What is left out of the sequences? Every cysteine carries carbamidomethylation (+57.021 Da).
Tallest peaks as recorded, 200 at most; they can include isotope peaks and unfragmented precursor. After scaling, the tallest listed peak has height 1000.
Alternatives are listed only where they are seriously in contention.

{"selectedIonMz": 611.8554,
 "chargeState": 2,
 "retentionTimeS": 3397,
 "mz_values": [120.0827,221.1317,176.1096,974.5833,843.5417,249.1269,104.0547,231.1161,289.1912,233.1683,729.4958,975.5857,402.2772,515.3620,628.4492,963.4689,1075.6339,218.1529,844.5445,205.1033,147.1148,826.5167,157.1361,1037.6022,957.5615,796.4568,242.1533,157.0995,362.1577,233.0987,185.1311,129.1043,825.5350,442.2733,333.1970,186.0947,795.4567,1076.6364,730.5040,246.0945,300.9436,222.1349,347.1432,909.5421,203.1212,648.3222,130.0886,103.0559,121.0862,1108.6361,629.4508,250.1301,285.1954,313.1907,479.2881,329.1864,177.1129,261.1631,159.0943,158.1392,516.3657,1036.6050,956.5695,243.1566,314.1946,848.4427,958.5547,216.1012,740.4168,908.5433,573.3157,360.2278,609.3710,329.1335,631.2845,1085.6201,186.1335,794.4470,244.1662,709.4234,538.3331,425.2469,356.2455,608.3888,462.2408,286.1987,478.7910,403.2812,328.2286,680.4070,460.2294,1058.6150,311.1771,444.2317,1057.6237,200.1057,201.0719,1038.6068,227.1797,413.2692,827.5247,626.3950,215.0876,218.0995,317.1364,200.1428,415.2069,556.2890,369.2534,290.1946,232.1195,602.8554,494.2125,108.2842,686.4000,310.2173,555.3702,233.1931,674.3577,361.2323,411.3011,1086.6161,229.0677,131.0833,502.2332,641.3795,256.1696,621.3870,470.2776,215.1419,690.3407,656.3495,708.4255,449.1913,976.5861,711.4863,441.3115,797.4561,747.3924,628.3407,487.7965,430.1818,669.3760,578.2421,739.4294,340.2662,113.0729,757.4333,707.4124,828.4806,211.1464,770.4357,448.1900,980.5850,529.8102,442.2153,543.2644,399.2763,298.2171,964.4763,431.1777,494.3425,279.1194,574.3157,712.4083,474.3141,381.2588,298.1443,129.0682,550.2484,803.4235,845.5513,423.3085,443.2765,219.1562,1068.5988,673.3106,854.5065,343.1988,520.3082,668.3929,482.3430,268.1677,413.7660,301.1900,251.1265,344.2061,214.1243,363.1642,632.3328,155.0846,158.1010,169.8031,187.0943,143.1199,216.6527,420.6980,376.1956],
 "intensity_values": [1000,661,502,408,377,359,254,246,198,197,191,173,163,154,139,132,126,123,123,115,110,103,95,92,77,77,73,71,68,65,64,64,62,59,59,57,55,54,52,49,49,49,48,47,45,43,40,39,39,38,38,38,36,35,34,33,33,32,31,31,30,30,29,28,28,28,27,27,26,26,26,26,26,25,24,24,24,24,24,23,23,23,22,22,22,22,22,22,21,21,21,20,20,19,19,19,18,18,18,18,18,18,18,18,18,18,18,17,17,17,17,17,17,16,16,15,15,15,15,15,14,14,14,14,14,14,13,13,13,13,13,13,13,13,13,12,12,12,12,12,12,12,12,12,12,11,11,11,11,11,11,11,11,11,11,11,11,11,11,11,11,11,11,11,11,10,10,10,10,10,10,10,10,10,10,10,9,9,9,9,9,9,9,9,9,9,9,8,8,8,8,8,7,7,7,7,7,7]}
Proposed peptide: FTMNTLLLAAK
Confidence: very strong
Molecular formula: C56H95N13O15S
Theoretical neutral mass: 1221.6791 Da
Precursor mass error: +14.0 ppm
Cleavages seen: 10 of 10
Order not fixed by the main ion series: none
Ions assigned:
104.0547 imm M
120.0827 imm F
121.0862 imm F isotope
129.1043 y1-H2O
130.0886 y1-NH3
147.1148 y1
157.1361 int LA-CO
158.1392 int LA-CO isotope
185.1311 int LA
200.1428 y2-H2O
205.1033 int TM-CO
215.0876 int TM-H2O
215.1419 int TL
216.1012 int NT
218.0995 int MN-CO
218.1529 y2
219.1562 y2 isotope
221.1317 a2
222.1349 a2 isotope
227.1797 int LL
231.1161 b2-H2O
232.1195 b2-H2O isotope
233.0987 int TM
246.0945 int MN
249.1269 b2
250.1301 b2 isotope
256.1696 int LAA
289.1912 y3
290.1946 y3 isotope
298.2171 int LLA
310.2173 int TLL-H2O
311.1771 int NTL-H2O
328.2286 int TLL
329.1335 int TMN-H2O
329.1864 int NTL
340.2662 int LLL
347.1432 int TMN
356.2455 y7-H2O++
362.1577 b3-H2O
363.1642 b3-H2O isotope
369.2534 int LLAA
402.2772 y4
403.2812 y4 isotope
411.3011 int LLLA
413.2692 y8-H2O++
441.3115 int TLLL
442.2733 int NTLL
443.2765 int NTLL isotope
448.1900 int TMNT
460.2294 int MNTL
478.7910 y9-H2O++
487.7965 y9++
494.2125 b4
515.3620 y5
516.3657 y5 isotope
529.8102 y10-NH3++
578.2421 b5-NH3
602.8554 parent-H2O++
628.4492 y6
629.4508 y6 isotope
690.3407 b6-H2O
711.4863 y7-H2O
729.4958 y7
730.5040 y7 isotope
803.4235 b7-H2O
825.5350 y8-H2O
826.5167 y8-NH3
827.5247 y8-NH3 isotope
843.5417 y8
844.5445 y8 isotope
845.5513 y8 2nd isotope
956.5695 y9-H2O
957.5615 y9-NH3
974.5833 y9
975.5857 y9 isotope
976.5861 y9 2nd isotope
1057.6237 y10-H2O
1058.6150 y10-NH3
1075.6339 y10
1076.6364 y10 isotope
Likely interfering peptide: FIDTVWEWK, charge 2, m/z 612.32; its peaks: b2 261.1631, y2 333.1970, y3 462.2408, y4 648.3222, y5 747.3924, y6 848.4427, y7 963.4689

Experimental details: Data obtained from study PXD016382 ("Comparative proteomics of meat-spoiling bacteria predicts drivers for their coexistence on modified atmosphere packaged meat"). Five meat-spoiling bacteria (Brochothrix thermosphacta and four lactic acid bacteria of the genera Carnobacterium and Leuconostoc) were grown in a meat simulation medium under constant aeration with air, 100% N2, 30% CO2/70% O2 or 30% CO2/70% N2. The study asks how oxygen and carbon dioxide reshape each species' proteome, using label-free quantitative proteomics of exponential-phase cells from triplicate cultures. Recorded for this sample: material: bacterial cells; medium: meat simulation medium; time: exponential growth phase. Digested with trypsin. Measured on Q Exactive HF-X (HCD).